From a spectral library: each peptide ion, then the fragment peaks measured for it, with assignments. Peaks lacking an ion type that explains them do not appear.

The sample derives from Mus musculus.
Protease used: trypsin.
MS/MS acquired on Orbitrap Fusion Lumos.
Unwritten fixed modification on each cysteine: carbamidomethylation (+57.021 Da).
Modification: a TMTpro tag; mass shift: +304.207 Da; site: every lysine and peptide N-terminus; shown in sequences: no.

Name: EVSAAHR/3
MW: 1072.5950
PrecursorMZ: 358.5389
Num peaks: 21
110.071 100 immonium H
112.087 8 immonium R-NH3
156.592 10 y2++
157.108 4 y1-H2O+
158.092 18 y1-NH3+
159.076 5 int SA
175.119 63 y1+
181.108 6 int AH-CO
209.103 18 int AH
295.151 14 y2-NH3+
305.214 71 whole tag
312.178 13 y2+
366.188 7 y3-NH3+
383.215 22 y3+
406.262 37 a1+
434.257 75 b1+
454.252 11 y4+
505.330 6 a2+
533.325 8 b2+
541.284 14 y5+
602.347 6 b3-H2O+
Assignment confidence: 0.99

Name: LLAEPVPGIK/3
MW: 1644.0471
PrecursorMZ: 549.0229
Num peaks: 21
155.081 14 int PG
169.133 6 int PV-CO
197.128 1 int PV
201.087 2 int AE
268.165 2 int PGI
305.214 7 whole tag
390.303 5 a1+
418.298 19 b1+
451.320 34 y1+
503.387 2 a2+
531.382 23 b2+
564.404 12 y2+
574.425 2 a3+
602.419 28 b3+
621.425 29 y3+
703.467 10 a4+
718.478 49 y4+
731.462 100 b4+
828.514 8 b5+
899.587 3 a6+
927.582 6 b6+
Assignment confidence: 0.99